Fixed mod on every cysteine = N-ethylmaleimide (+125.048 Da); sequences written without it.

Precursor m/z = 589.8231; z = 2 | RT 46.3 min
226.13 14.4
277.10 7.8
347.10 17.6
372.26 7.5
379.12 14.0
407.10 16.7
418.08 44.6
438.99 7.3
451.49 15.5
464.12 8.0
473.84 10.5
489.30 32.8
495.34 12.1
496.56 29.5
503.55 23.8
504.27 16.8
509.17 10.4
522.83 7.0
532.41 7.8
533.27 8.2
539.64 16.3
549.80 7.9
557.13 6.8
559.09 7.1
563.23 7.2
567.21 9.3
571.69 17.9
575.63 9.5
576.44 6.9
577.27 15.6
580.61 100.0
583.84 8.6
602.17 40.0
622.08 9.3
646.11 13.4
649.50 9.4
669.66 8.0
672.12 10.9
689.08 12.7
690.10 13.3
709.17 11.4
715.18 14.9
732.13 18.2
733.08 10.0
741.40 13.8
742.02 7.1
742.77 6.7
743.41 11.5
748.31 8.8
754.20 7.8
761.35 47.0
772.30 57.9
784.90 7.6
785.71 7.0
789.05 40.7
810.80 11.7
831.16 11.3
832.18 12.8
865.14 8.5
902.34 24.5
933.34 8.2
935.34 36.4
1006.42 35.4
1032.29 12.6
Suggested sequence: ATAYGLIAAAEK
Certainty: 99%
Runners-up: none
Modified residues: none
Intensity explained: 53%
Backbone bonds with an ion: 9 of 11
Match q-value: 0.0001
Observed mass: 1177.632 Da
Residues the ladder does not order: A1-T2, A10-E11
Fragment ions: b3-H2O (226.13), y3 (347.10), a4 (379.12), b4 (407.10), y4 (418.08), b5 (464.12), y5 (489.30), b6-H2O (559.09), b6 (577.27), prec-H2O++ (580.61), y6 (602.17), b7-H2O (672.12), b7 (690.10), y7 (715.18), b8-H2O (743.41), y8-H2O (754.20), b8 (761.35), y8 (772.30), b9 (832.18), y9 (935.34), y10 (1006.42), b11 (1032.29)

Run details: Protein cleavage by trypsin. Which instrument and fragmentation? Orbitrap Fusion Lumos and CID. Fragment tolerance: 0.5 m/z.